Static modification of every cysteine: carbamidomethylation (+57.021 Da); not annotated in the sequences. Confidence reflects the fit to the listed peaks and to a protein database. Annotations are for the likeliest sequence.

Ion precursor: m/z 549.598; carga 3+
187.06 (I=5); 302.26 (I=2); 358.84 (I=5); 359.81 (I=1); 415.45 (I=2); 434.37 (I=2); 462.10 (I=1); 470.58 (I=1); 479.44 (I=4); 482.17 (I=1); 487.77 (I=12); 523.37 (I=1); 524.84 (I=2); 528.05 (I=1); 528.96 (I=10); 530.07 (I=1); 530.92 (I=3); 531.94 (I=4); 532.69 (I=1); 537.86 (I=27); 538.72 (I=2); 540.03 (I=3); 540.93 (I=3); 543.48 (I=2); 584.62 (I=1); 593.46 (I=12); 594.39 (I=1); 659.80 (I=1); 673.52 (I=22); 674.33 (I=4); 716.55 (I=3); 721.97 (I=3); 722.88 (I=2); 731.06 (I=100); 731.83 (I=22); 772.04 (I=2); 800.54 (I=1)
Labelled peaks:
716.55	y6
358.84	y6^2+
415.45	y7^2+ +I
479.44	y8^2+ +Q
528.96	y9^2+ +V
593.46	y10^2+ +E
673.52	y11^2+ +C
731.06	y12^2+ +D
487.77	y12^3+
530.92	y13^3+ +E
187.06	b2 +GE
721.97	y12-H2O^2+
Likeliest peptide: GEDCEVQIGENKLR
Probability correct: 0.99
Elemental formula: C66H111N21O26S; Monoisotopic mass: 1645.7730 Da; Matched intensity: 67%; Bond coverage: 8 of 13; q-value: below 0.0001; Protein match: Alpha-crystallin B chain (CGI_10012084, K1PS84); Residues: 88-101; Species: Magallana gigas; Observed mass: 1645.772 Da

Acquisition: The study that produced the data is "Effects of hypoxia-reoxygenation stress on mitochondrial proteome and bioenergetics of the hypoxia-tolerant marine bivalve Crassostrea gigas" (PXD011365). organism=Magallana gigas. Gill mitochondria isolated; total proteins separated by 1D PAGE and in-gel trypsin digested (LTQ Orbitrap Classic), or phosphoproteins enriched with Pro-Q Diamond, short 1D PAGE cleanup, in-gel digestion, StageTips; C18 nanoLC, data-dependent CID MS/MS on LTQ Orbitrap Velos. Conditions of this sample: material: gill mitochondria; extract: phosphoprotein-enriched mitochondrial proteins. Peptides were generated by digestion with trypsin. Fragment m/z values are accurate only to about 0.5.